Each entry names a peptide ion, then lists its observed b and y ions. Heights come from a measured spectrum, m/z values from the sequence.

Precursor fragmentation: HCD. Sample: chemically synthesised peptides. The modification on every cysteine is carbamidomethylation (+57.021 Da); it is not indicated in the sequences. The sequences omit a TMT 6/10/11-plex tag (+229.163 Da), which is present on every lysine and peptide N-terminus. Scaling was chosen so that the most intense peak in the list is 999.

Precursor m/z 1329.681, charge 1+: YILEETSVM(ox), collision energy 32
166.053|40 y1, 265.122|30 y2, 393.234|589 b1,
453.201|10 y4, 506.318|829 b2, 619.402|679 b3,
748.444|909 b4, 877.487|999 b5, 978.535|649 b6,
1065.567|569 b7, 1164.635|210 b8

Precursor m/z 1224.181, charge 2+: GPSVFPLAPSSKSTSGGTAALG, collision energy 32
287.192|140 b1, 471.276|150 b3, 570.345|649 b4,
717.413|999 b5, 813.985|120 b12^2, 814.466|80 b6,
857.501|140 b13^2, 908.024|120 b14^2, 927.550|270 b7,
939.512|70 y18^2, 951.540|180 b15^2, 980.051|170 b16^2,
998.587|529 b8, 1008.562|160 b17^2, 1059.086|190 b18^2,
1081.089|90 y21^2, 1094.604|430 b19^2, 1130.123|639 b20^2,
1186.665|559 b21^2, 1449.775|440 y14, 1520.812|130 y15,
1730.949|240 y17, 1878.017|90 y18

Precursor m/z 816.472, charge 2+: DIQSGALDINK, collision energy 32
345.197|849 b1, 376.276|370 y1, 458.281|490 b2,
490.319|440 y2, 586.340|579 b3, 603.403|969 y3,
673.372|260 b4, 718.430|340 y4, 730.393|200 b5,
801.430|410 b6, 831.514|230 y5, 902.551|120 y6,
914.514|230 b7, 959.572|300 y7, 1029.541|999 b8,
1046.604|500 y8, 1142.625|190 b9, 1174.663|270 y9,
1256.668|160 b10, 1287.747|230 y10

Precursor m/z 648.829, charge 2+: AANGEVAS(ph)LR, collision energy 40
175.119|999 y1, 288.203|260 y2, 301.207|420 b1,
372.244|170 b2, 486.287|170 b3, 543.309|180 b4,
672.351|709 b5, 771.420|260 b6, 842.457|80 b7

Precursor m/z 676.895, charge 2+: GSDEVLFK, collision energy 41
287.192|110 b1, 374.224|90 b2, 376.276|380 y1,
489.251|879 b3, 523.344|370 y2, 618.293|999 b4,
636.428|270 y3, 717.362|579 b5, 735.497|90 y4,
830.446|310 b6, 864.539|90 y5, 977.514|80 b7,
979.566|20 y6, 1066.598|20 y7

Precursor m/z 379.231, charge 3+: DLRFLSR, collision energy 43
175.119|450 y1, 262.151|240 y2, 307.695|220 b3^2,
339.706|40 y5^2, 345.197|999 b1, 375.235|240 y3,
381.229|40 b4^2, 396.248|310 y6^2, 458.281|130 b2,
522.303|360 y4

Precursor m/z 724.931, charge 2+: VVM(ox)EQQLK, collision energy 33
329.239|999 b1, 376.276|649 y1, 428.307|559 b2,
489.360|270 y2, 575.342|90 b3, 617.418|190 y3,
704.385|90 b4, 745.477|200 y4, 832.444|50 b5,
874.520|130 y5, 960.502|60 b6, 1021.555|60 y6,
1073.586|50 b7, 1120.623|90 y7

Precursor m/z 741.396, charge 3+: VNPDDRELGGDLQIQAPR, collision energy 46
172.108|73 y3^2, 175.119|475 y1, 272.172|548 y2,
329.239|695 b1, 343.209|268 y3, 443.282|999 b2,
463.748|85 b6^2, 528.270|49 b7^2, 540.334|37 b3,
584.812|37 b8^2, 641.833|49 b10^2, 655.361|439 b4,
699.347|926 b11^2, 712.410|110 y6, 726.900|110 y13^2,
755.889|97 b12^2, 770.388|244 b5, 784.413|134 y14^2,
819.918|122 b13^2, 825.494|475 y7, 940.521|49 y8,
997.543|61 y9, 1054.564|219 y10, 1167.648|110 y11,
1296.691|73 y12, 1397.686|24 b11

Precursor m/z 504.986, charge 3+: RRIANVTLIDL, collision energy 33
132.102|210 y1, 247.129|290 y2, 420.772|20 b5^2,
470.306|30 b6^2, 520.830|260 b7^2, 577.372|999 b8^2,
633.914|450 b9^2, 691.427|759 b10^2, 1153.737|10 b8

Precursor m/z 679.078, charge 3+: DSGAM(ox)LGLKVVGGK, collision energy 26
345.197|180 b1, 376.276|100 y1, 432.229|50 b2,
433.297|80 y2, 490.319|430 y3, 523.360|220 y6^2,
560.288|50 b4, 579.902|80 y7^2, 589.387|400 y4,
608.413|150 y8^2, 674.389|999 b9^2, 688.456|210 y5,
723.923|669 b10^2, 738.473|80 y10^2, 773.457|759 b11^2,
801.968|190 b12^2, 830.479|80 b13^2, 846.018|310 y13^2,
877.429|40 b7, 990.513|80 b8

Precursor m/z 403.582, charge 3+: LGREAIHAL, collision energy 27
132.102|120 y1, 203.139|200 y2, 278.692|20 b3^2,
340.198|30 y3, 343.213|10 b4^2, 378.732|80 b5^2,
435.274|879 b6^2, 503.803|999 b7^2, 539.322|150 b8^2,
869.541|30 b6